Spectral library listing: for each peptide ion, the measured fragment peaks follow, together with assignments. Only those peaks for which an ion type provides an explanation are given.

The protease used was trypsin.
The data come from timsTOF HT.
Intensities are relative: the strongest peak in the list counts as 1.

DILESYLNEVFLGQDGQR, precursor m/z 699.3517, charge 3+
(342.205 0.05) <b3>
(360.200 0.15) <y3>
(387.198 0.05) <y7^2>
(460.729 0.09) <y8^2>
(471.248 0.11) <b4>
(603.285 0.19) <y5>
(660.307 1.00) <y6>
(721.347 0.09) <b6>
(773.388 0.40) <y7>
(920.452 0.23) <y8>
(920.468 0.31) <a8>
(948.471 0.10) <b8>
(1019.532 0.04) <y9>
(1020.536 0.05) <y9 M+1>
(1077.502 0.12) <b9>
Reliability: 0.99

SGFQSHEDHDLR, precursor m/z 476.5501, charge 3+
(288.203 0.43) <y2>
(403.231 0.11) <y3>
(540.289 0.33) <y4>
(559.748 0.47) <y9-H2O^2>
(568.757 0.25) <y9^2>
(655.318 0.23) <y5>
(661.792 0.07) <y11-H2O^2>
(766.345 0.10) <y6-H2O>
(784.359 0.37) <y6>
(903.406 0.05) <y7-H2O>
(921.421 0.49) <y7>
(990.439 0.11) <y8-H2O>
(1008.452 1.00) <y8>
(1136.514 0.22) <y9>
(1283.580 0.67) <y10>
(1322.581 0.06) <y11-H2O>
(1323.577 0.17) <y11-NH3>
(1340.601 0.72) <y11>
(1427.635 0.26) <precursor>
Reliability: 0.99

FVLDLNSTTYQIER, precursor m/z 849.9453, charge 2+
(304.162 0.11) <y2>
(417.246 0.12) <y3>
(475.258 0.40) <b4>
(545.304 0.11) <y4>
(588.339 0.16) <b5>
(708.368 0.12) <y5>
(809.414 0.27) <y6>
(840.933 0.08) <precursor-H2O^2>
(910.462 0.09) <y7>
(997.498 0.23) <y8>
(1111.535 0.27) <y9>
(1224.625 0.14) <y10>
(1339.647 0.07) <y11>
(1434.710 0.07) <y12-H2O>
(1452.732 0.44) <y12>
(1698.877 1.00) <precursor>
Reliability: 0.99

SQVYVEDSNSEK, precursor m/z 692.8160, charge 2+
(216.100 0.08) <b2>
(298.140 0.05) <b3-NH3>
(315.168 0.21) <b3>
(363.190 0.05) <y3>
(450.233 0.09) <a4>
(478.235 0.04) <b4>
(564.268 0.10) <y5>
(577.301 0.22) <b5>
(585.271 0.10) <y10^2>
(679.291 0.26) <y6>
(683.813 0.06) <precursor-H2O^2>
(684.304 0.17) <precursor-NH3^2>
(808.332 1.00) <y7>
(907.402 0.79) <y8>
(1070.464 0.77) <y9>
(1169.527 0.60) <y10>
(1384.633 0.27) <precursor>
Reliability: 0.99

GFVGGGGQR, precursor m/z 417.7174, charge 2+
(303.176 0.02) <y2>
(360.197 0.02) <y3>
(361.184 0.01) <b4>
(408.711 0.02) <precursor-H2O^2>
(457.209 0.02) <y5-NH3>
(474.243 0.12) <y5>
(514.239 0.06) <b7-H2O>
(531.264 1.00) <y6>
(613.308 0.02) <y7-NH3>
(630.330 0.02) <y7>
Reliability: 0.99